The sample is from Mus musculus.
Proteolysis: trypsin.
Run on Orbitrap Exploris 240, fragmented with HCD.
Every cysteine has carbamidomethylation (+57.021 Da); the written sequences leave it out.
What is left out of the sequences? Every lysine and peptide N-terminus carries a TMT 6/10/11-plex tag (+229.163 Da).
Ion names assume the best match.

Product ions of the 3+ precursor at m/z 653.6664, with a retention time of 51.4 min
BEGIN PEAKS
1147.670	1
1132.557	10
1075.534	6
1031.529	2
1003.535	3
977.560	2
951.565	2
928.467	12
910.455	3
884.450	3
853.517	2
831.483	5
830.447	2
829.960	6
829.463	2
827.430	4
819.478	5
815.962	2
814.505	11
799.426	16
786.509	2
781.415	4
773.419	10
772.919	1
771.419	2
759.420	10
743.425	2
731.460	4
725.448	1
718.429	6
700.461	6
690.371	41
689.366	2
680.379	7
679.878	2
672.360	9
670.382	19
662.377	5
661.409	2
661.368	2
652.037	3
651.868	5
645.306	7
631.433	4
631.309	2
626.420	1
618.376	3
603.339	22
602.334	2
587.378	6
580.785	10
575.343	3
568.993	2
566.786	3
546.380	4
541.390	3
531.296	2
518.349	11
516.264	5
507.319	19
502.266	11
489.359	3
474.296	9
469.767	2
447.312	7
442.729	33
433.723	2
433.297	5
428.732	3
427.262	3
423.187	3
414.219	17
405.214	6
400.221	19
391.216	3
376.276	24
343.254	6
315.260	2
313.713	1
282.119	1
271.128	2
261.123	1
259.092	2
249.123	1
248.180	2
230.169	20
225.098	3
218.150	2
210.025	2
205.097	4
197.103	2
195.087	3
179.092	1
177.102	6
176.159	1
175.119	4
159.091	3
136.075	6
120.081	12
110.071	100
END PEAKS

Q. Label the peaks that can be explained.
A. 376.276 y1 | 507.319 y2 | 670.382 y3 | 799.426 y4 | 928.467 y5 | 1075.534 y6 | 1132.557 y7 | 566.786 y7++ | 343.254 b1 | 474.296 b2 | 603.339 b3 | 690.371 b4 | 827.430 b5 | 414.219 b5++ | 884.450 b6 | 442.729 b6++ | 1031.529 b7 | 516.264 b7++ | 580.785 b8++ | 645.306 b9++ | 781.415 y4-H2O | 910.455 y5-H2O | 672.360 b4-H2O | 405.214 b5-H2O++ | 433.723 b6-H2O++ | 315.260 a1 | 575.343 a3 | 662.377 a4 | 177.102 internal GF-CO | 195.087 internal HG | 197.103 internal SH-CO | 205.097 internal GF | 225.098 internal SH | 259.092 internal EE | 282.119 internal SHG | 110.071 imm. H | 120.081 imm. F | 136.075 imm. Y | 230.169 whole tag

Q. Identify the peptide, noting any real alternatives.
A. LMESHGFEEYMK
Confidence: 99%

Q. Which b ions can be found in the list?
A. b1, b2, b3, b4, b5, b6, b7, b8 and b9.

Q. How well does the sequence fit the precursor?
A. Calculated m/z 653.6634 implies an error of +4.6 ppm.

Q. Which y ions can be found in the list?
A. y1, y2, y3, y4, y5, y6 and y7.